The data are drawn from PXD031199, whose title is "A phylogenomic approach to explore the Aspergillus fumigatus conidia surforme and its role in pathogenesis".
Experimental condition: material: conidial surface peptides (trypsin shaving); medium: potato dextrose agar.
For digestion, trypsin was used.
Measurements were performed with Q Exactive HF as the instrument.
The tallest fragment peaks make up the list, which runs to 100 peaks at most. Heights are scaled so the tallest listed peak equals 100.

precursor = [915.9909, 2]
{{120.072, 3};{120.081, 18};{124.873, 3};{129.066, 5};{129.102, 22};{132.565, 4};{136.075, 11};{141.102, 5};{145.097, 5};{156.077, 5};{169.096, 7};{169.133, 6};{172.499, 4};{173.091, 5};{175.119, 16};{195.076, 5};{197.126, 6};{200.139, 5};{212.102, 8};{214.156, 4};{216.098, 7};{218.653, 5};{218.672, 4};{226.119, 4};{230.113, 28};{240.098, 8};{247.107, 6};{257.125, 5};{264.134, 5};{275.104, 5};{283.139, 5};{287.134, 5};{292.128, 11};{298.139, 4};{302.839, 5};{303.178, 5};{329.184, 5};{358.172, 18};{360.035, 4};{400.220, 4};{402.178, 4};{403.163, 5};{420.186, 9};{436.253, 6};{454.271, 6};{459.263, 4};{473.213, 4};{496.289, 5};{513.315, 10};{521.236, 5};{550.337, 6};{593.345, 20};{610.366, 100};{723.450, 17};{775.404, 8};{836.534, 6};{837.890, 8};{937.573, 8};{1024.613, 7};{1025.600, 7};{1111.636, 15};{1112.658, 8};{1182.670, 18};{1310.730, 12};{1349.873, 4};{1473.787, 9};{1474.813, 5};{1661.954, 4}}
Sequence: TQQYQASSTILPPLQR (99%)
Calculated monoisotopic mass: 1829.9636 Da
Share of listed intensity explained: 59%
Bonds covered: 13 of 15
Order taken from the database: T1-Q2, P13-L14
Matched peaks: 610.366 (y5), 230.113 (b2), 593.345 (y5-NH3), 358.172 (b3), 1182.670 (y11), 723.450 (y6), 175.119 (y1), 1111.636 (y10), 1310.730 (y12), 136.075 (imm. Y), 292.128 (internal QY), 513.315 (y4), 420.186 (internal QQY), 1473.787 (y13), 937.573 (y8), 212.102 (b2-H2O), 1024.613 (y9), 836.534 (y7), 436.253 (internal PPLQ), 303.178 (y2), 257.125 (internal QQ), 496.289 (y4-NH3), 521.236 (b4), 264.134 (internal QY-CO), 287.134 (internal QAS)